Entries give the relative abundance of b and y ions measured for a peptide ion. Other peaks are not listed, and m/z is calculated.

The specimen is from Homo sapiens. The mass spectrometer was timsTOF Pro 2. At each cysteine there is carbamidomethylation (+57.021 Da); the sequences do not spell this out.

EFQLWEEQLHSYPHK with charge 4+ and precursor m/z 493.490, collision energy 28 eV
284.172	100	y2
381.224	78	y3
405.177	68	b3
441.235	86	y7 2+
505.264	77	y8 2+
518.261	71	b4
544.288	55	y4
569.786	79	y9 2+
631.320	52	y5
634.307	46	y10 2+
704.340	40	b5
727.347	64	y11 2+
768.379	59	y6
881.463	45	y7
1009.521	60	y8
1138.564	99	y9

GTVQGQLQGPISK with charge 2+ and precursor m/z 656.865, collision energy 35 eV
234.145	78	y2
258.145	42	b3
386.203	52	b4
443.225	47	b5
444.282	43	y4
501.303	43	y5
571.283	37	b6
629.362	100	y6
684.367	55	b7
742.446	100	y7
870.504	47	y8
927.526	75	y9
1055.584	41	y10
1154.653	81	y11
1166.616	13	b12

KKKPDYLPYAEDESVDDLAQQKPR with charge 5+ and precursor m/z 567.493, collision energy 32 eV
257.197	43	b2
272.172	28	y2
364.214	15	y6 2+
385.292	8	b3
400.267	75	y3
420.756	77	y7 2+
437.263	59	b7 2+
478.270	56	y8 2+
485.790	44	b8 2+
528.325	55	y4
535.783	71	y9 2+
567.321	43	b9 2+
585.317	41	y10 2+
602.840	100	b10 2+
628.833	71	y11 2+
656.384	90	y5
667.361	36	b11 2+
693.355	79	y12 2+
724.875	88	b12 2+
727.421	51	y6
750.868	98	y13 2+
760.435	58	b6
789.396	48	b13 2+
815.389	38	y14 2+
840.505	91	y7
873.519	38	b7
939.960	49	b16 2+
955.532	24	y8
1037.508	25	y18 2+
1070.559	9	y9

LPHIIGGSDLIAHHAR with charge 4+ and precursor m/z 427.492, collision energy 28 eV
348.203	90	b3
383.215	96	y3
409.243	83	y7 2+
502.282	31	b10 2+
520.274	51	y4
567.294	42	y11 2+
591.311	100	y5
680.378	72	y13 2+
688.414	76	b7
704.395	45	y6
932.506	41	y8
1133.581	43	y11

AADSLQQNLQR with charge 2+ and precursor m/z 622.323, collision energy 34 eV
345.140	3	b4
416.262	57	y3
458.225	27	b5
530.305	28	y4
586.283	44	b6
658.363	100	y5
714.342	19	b7
786.422	52	y6
899.506	33	y7
986.538	29	y8
1101.565	34	y9

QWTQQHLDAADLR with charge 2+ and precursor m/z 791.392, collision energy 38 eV
288.203	91	y2
315.145	64	b2
416.193	35	b3
474.267	42	y4
544.251	94	b4
545.304	71	y5
660.331	100	y6
672.310	83	b5
773.415	43	y7
809.369	38	b6
910.474	63	y8
922.453	32	b7
1038.533	24	y9
1166.591	35	y10
1267.639	39	y11
1294.581	59	b11

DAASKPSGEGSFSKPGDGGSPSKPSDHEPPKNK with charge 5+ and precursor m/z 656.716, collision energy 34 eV
292.182	58	y5 2+
345.140	45	b4
570.288	70	b6
574.788	100	y10 2+
583.356	60	y5
638.836	86	y11 2+
712.399	28	y6
730.878	67	y13 2+
774.394	75	y14 2+
843.384	46	b9
849.458	98	y7
1148.569	58	y10
1190.580	58	y23 2+

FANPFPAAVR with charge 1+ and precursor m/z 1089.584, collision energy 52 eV
274.187	100	y2
430.208	88	b4
513.314	67	y5
745.367	61	b7
757.436	51	y7
816.404	51	b8

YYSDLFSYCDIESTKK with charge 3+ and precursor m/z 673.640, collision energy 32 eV
327.134	43	b2
414.166	20	b3
463.287	44	y4
529.193	20	b4
592.330	25	y5
615.787	25	y10 2+
642.277	29	b5
689.321	51	y11 2+
705.414	37	y6
745.863	39	y12 2+
803.377	44	y13 2+
820.441	19	y7
846.893	100	y14 2+
876.377	19	b7
928.425	53	y15 2+
980.472	22	y8
1143.535	14	y9
1230.567	25	y10
1377.635	31	y11

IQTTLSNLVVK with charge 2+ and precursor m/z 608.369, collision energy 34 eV
242.150	42	b2
246.181	31	y2
343.198	44	b3
345.250	62	y3
444.245	35	b4
458.334	26	y4
557.329	32	b5
572.377	40	y5
659.409	39	y6
772.493	59	y7
873.540	31	y8
974.588	100	y9
1102.647	35	y10

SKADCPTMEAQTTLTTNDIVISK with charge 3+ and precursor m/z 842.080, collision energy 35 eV
347.229	50	y3
446.297	72	y4
562.229	67	b5
660.782	58	b12 2+
674.408	100	y6
717.396	81	y13 2+
788.451	57	y7
818.371	100	b15 2+
889.499	53	y8
891.370	68	b8
925.917	75	b17 2+
982.006	84	y18 2+
983.430	48	b18 2+
990.547	47	y9
1020.412	54	b9
1039.972	58	b19 2+
1103.631	58	y10
1204.678	47	y11
1534.688	44	b14
1635.735	41	b15

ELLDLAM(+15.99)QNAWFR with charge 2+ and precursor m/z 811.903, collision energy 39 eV
243.134	100	b2
322.187	65	y2
471.245	82	b4
508.267	83	y3
579.304	61	y4
584.329	60	b5
655.366	45	b6
693.347	94	y5
802.401	69	b7
821.405	49	y6
968.441	51	y7
1039.478	26	y8
1152.562	57	y9
1267.589	37	y10
1301.620	32	b11

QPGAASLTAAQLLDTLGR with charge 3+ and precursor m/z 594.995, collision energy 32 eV
446.272	85	y4
561.299	100	y5
625.330	66	b7
674.383	100	y6
726.378	68	b8
787.467	79	y7
797.415	64	b9
868.452	64	b10
915.526	77	y8
986.563	93	y9
996.511	37	b11

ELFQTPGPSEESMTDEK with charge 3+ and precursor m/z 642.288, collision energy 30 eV
391.182	74	y3
492.230	95	y4
518.261	47	b4
576.740	84	y10 2+
605.251	5	y11 2+
619.309	51	b5
623.271	41	y5
653.777	100	y12 2+
710.303	82	y6
773.383	23	b7
839.345	35	y7
870.436	59	b8
968.388	6	y8
1055.420	34	y9
1152.473	56	y10
1306.547	76	y12